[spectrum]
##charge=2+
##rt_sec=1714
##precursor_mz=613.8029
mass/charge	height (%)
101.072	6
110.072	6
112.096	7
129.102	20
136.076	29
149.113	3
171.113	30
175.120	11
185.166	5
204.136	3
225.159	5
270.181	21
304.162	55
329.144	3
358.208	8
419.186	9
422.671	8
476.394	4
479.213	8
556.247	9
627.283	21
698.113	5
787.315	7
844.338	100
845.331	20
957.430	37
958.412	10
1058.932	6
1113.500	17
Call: IGVIGC[Carbamidomethyl]AHDER
Certainty: 99%
Mods: carbamidomethylation on C6; Calculated monoisotopic mass: 1225.5874 Da; Error: +3.2 ppm; Share of listed intensity explained: 71%; Cleavages seen: 10 of 10; Protein: Acetamidase/formamidase (TPE_1008, S6A8A8); Protein positions: 127-137; Precursor neutral mass: 1225.591 Da; Peptide ends: one end was not made by the enzyme
Assignments:
| m/z | ion |
|---|---|
| 110.07 | imm(H) |
| 171.11 | b2 |
| 175.12 | y1 |
| 270.18 | b3 |
| 304.16 | y2 |
| 419.19 | y3 |
| 422.67 | y7(2+) |
| 479.21 | y8(2+) |
| 556.25 | y4 |
| 627.28 | y5 |
| 787.32 | y6 |
| 844.34 | y7 |
| 957.43 | y8 |
| 1113.50 | y10 |

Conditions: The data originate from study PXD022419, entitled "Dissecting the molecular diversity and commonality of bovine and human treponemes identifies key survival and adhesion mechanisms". Sample details: organism: Treponema pedis; material: cell pellet. Peptides were produced with trypsin as the protease. MS/MS acquired on Q Exactive.